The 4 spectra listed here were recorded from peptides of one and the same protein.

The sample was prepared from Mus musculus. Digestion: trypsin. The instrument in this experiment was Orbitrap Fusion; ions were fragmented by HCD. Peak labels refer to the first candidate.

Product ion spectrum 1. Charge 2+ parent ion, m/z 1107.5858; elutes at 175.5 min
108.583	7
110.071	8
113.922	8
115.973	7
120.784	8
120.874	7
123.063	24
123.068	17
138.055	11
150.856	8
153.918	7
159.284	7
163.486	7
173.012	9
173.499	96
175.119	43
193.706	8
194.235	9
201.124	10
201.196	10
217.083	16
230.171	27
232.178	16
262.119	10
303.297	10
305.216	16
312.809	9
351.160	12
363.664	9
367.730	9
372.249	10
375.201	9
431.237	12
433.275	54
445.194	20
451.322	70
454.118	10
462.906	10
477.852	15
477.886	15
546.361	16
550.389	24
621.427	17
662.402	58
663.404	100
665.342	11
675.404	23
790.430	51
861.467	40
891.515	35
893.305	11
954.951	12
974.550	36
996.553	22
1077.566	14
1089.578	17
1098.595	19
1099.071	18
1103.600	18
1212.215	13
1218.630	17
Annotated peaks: 305.216 -> intact tag, 433.275 -> b1, 451.322 -> y1, 546.361 -> b2, 550.389 -> y2, 621.427 -> y3, 675.404 -> b3, 790.430 -> b4, 861.467 -> b5, 974.550 -> b6, 996.553 -> y6, 1098.595 -> prec-H2O^2+, 1099.071 -> prec-NH3^2+, 1103.600 -> b7, 1218.630 -> b8
Peptide matches:
- (tmtpro)-QLEDAIEDC(cam)TNAVK(tmtpro) | firm

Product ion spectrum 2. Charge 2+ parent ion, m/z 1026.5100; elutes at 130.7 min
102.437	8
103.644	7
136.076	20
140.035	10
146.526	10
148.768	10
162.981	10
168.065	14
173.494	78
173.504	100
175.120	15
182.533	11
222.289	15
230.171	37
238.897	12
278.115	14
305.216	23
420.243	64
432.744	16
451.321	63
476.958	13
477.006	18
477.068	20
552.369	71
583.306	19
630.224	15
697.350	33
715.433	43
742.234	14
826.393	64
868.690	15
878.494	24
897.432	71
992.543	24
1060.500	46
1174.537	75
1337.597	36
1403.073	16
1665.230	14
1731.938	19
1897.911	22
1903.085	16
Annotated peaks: 136.076 -> Imm-Y, 278.115 -> int. YN, 305.216 -> intact tag, 420.243 -> b1, 451.321 -> y1, 552.369 -> y2, 583.306 -> b2, 697.350 -> b3, 715.433 -> y3, 826.393 -> b4, 878.494 -> y4, 897.432 -> b5, 992.543 -> y5, 1060.500 -> b6, 1174.537 -> b7, 1337.597 -> b8
Peptide matches:
- (tmtpro)-DYNEAYNYYTK(tmtpro) | good

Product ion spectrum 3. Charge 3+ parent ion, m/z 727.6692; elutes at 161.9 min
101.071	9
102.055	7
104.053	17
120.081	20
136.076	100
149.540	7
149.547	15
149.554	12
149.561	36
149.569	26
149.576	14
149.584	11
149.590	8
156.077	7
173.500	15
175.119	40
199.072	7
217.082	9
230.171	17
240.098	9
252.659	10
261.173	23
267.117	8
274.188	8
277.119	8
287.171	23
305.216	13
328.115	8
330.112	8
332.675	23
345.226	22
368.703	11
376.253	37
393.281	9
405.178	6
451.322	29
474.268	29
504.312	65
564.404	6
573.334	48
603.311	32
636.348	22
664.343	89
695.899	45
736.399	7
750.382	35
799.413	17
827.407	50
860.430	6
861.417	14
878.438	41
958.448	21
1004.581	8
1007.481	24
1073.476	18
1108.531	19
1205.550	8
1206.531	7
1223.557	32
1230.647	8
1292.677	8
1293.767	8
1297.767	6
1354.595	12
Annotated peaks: 101.071 -> Imm-Q, 102.055 -> Imm-E, 104.053 -> Imm-M, 120.081 -> Imm-F, 136.076 -> Imm-Y, 175.119 -> y1, 199.072 -> int. DT-H2O, 217.082 -> int. DT, 274.188 -> y2, 277.119 -> int. FE, 305.216 -> intact tag, 345.226 -> y3, 376.253 -> b1, 405.178 -> int. EQF, 474.268 -> y4, 504.312 -> b2, 603.311 -> y5, 636.348 -> a3, 664.343 -> b3, 750.382 -> y6, 799.413 -> a4, 827.407 -> b4, 860.430 -> y7-H2O, 861.417 -> y7-NH3, 878.438 -> y7, 958.448 -> b5, 1007.481 -> y8, 1073.476 -> b6, 1108.531 -> y9, 1205.550 -> y10-H2O, 1206.531 -> y10-NH3, 1223.557 -> y10, 1354.595 -> y11
Peptide matches:
- (tmtpro)-AQC(cam)YMDTEQFEEAVR | firm

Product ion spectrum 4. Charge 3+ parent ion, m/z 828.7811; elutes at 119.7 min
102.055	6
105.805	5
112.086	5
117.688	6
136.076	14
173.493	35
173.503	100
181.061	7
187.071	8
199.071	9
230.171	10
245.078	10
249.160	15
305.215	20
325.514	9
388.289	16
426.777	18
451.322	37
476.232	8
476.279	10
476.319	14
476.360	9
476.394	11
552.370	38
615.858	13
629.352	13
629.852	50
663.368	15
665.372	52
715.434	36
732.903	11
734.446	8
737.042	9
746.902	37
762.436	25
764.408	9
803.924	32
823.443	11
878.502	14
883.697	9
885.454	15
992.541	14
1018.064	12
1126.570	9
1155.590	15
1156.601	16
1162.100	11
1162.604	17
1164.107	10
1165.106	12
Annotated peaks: 102.055 -> Imm-E, 136.076 -> Imm-Y, 305.215 -> intact tag, 426.777 -> b2^2+, 451.322 -> y1, 552.370 -> y2, 629.852 -> b5^2+, 665.372 -> b6^2+, 715.434 -> y3, 746.902 -> b7^2+, 803.924 -> b8^2+, 878.502 -> y4, 885.454 -> b9^2+, 992.541 -> y5
Peptide matches:
- (tmtpro)-K(tmtpro)DYNEAYNYYTK(tmtpro) | firm

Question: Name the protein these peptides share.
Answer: DnaJ homolog subfamily C member 7 (Dnajc7, Q9QYI3).

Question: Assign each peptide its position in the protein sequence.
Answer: KDYNEAYNYYTK (42-53), DYNEAYNYYTK (43-53), QLEDAIEDCTNAVK (309-322), AQCYMDTEQFEEAVR (335-349).

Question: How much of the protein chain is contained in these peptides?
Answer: Covered: 41 of 494 residues = 8%.